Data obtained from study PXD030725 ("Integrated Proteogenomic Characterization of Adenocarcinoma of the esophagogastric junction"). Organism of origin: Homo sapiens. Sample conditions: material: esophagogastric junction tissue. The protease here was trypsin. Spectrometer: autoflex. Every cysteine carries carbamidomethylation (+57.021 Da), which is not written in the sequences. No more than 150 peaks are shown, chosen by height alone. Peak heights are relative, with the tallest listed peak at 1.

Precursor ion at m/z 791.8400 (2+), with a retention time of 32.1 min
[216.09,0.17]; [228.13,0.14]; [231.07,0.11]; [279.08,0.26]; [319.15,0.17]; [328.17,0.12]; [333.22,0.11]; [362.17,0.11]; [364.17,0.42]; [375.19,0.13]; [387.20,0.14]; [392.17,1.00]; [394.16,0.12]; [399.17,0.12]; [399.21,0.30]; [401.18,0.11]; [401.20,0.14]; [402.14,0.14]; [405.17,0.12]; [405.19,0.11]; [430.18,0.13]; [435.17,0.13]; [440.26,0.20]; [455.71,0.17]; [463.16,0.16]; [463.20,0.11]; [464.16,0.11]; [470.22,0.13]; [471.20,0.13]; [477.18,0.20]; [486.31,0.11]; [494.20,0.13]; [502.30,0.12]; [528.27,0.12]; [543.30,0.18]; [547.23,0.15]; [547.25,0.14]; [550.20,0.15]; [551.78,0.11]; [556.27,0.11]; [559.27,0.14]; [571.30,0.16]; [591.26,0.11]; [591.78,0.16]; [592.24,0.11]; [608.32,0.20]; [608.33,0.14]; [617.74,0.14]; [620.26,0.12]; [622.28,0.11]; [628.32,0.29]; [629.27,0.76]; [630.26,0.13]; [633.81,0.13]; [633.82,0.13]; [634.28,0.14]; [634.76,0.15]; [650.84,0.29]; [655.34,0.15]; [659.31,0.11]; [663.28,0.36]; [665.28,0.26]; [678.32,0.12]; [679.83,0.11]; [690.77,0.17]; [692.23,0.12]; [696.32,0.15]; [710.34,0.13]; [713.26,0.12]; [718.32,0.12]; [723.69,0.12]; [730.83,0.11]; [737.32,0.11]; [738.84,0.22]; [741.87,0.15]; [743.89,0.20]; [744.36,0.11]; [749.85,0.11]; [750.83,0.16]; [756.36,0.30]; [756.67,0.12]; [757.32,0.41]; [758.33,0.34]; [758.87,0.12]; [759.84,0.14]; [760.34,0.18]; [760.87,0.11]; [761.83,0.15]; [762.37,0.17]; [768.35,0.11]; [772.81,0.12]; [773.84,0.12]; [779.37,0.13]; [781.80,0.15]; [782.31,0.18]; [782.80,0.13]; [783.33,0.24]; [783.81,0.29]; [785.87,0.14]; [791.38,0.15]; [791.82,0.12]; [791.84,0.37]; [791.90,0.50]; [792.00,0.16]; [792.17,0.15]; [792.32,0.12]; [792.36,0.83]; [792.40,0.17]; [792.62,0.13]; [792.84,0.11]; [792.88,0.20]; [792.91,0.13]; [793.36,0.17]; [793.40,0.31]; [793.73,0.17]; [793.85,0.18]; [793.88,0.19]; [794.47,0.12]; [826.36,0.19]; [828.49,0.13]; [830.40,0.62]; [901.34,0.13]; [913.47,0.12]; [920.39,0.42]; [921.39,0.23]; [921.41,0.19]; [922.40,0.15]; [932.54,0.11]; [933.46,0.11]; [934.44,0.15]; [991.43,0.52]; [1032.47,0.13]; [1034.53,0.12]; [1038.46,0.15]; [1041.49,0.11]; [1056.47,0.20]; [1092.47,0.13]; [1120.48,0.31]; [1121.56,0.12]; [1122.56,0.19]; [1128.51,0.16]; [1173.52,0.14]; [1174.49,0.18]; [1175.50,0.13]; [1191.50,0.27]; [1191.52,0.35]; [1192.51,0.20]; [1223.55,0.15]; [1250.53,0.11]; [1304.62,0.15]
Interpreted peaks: y5 (629.27) | y6 (757.32) | y7 (920.39) | y8 (991.43) | y9 (1120.48) | y10 (1191.52) | y11 (1304.62) | y12²⁺ (718.32) | b2 (279.08) | b3 (392.17) | b4 (463.20) | b5 (592.24) | b6 (663.28) | b7 (826.36) | y10-NH3 (1174.49) | a3 (364.17) | parent-CH4SO²⁺ (759.84) | parent-NH3²⁺ (783.33) | parent²⁺ (791.84) | y6 iso1 (758.33) | parent-CH4SO²⁺ iso1 (760.34) | y7 iso1 (921.39) | y7 iso2 (922.40)
Putative peptide: M[+15.9949]MIAEAYQSM[+15.9949]YGR
Reliability: 0.75
Other possibilities: MM[+15.9949]IAEAYQSM[+15.9949]YGR (prob. 0.25)
Localization is not certain.
Protein match: Annexin A10 (ANXA10, Q9UJ72)
Location: 53-65